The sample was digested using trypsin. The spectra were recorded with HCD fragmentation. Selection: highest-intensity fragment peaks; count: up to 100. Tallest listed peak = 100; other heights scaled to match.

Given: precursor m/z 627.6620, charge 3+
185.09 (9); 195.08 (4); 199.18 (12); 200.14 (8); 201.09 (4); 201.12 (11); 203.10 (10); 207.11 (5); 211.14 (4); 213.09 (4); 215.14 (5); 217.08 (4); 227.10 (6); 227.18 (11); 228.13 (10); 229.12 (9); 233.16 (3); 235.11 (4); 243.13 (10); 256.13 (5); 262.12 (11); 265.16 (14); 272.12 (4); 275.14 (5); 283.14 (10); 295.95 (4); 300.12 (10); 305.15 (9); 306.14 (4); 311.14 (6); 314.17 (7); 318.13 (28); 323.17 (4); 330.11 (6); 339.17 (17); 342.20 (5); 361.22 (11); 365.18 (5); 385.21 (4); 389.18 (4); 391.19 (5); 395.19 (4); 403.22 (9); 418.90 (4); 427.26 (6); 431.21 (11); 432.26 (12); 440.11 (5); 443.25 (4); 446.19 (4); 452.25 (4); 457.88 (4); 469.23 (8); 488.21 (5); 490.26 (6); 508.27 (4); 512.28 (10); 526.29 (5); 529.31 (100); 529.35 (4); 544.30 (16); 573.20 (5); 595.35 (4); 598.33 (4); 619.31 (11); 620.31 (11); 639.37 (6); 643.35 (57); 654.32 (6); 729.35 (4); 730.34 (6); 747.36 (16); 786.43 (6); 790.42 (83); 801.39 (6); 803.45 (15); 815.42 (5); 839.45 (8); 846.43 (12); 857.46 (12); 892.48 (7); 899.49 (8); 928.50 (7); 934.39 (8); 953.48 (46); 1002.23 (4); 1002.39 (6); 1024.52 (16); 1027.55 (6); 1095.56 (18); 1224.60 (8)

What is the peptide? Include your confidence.
TTDILLEAAYFNPASVR (0.99)

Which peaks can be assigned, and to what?
m/z 361.22: y3+
m/z 432.26: y4+
m/z 529.31: y5+
m/z 265.16: y5++
m/z 643.35: y6+
m/z 790.42: y7+
m/z 953.48: y8+
m/z 1024.52: y9+
m/z 1095.56: y10+
m/z 1224.60: y11+
m/z 203.10: b2+
m/z 318.13: b3+
m/z 431.21: b4+
m/z 544.30: b5+
m/z 786.43: b7+
m/z 857.46: b8+
m/z 928.50: b9+
m/z 512.28: y5-NH3+
m/z 185.09: b2-H2O+
m/z 300.12: b3-H2O+
m/z 526.29: b5-H2O+
m/z 639.37: b6-H2O+
m/z 839.45: b8-H2O+
m/z 403.22: a4+
m/z 199.18: int(IL-CO)
m/z 201.09: int(EA)
m/z 201.12: int(DI-CO)
m/z 207.11: int(AY-CO)
m/z 215.14: int(LE-CO)
m/z 217.08: int(TD)
m/z 227.18: int(IL)
m/z 229.12: int(DI)
m/z 235.11: int(AY)
m/z 243.13: int(LE)
m/z 256.13: int(PAS)
m/z 262.12: int(FN)
m/z 272.12: int(EAA)
m/z 283.14: int(YF-CO)
m/z 306.14: int(AAY)
m/z 311.14: int(YF)
m/z 314.17: int(LEA)
m/z 342.20: int(DIL)
m/z 385.21: int(LEAA)
m/z 427.26: int(LLEA)
m/z 443.25: int(TDIL)